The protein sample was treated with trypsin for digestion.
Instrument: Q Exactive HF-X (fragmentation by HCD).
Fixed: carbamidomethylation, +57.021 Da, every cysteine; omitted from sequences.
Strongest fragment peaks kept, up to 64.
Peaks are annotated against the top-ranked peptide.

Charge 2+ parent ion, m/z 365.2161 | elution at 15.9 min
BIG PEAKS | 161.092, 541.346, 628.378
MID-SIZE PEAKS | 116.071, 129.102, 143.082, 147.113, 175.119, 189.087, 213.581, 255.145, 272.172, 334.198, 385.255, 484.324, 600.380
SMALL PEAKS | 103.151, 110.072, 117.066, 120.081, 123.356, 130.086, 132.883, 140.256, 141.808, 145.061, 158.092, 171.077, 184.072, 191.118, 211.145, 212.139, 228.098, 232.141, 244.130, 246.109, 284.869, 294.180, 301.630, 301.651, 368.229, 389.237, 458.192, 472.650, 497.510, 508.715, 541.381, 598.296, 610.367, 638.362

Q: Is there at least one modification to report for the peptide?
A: Nope.

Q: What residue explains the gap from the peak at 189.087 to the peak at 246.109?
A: Taking the difference yields 57.022, in agreement with glycine (G), residue mass 57.021.

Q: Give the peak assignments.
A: 541.346 y5; 161.092 a2; 628.378 y6; 272.172 y2; 385.255 y3; 255.145 y2-NH3; 189.087 b2; 484.324 y4; 175.119 y1; 246.109 b3; 228.098 b3-H2O; 145.061 int. SG; 171.077 b2-H2O; 368.229 y3-NH3; 610.367 y6-H2O; 244.130 int. SGV; 117.066 int. SG-CO; 158.092 y1-NH3; 211.145 int. LP

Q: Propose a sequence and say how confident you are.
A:
1. TSGVLPR 99%

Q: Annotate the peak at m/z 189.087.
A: Peak m/z 189.087 -> b2: the first 2 residues (TS), charge 1+.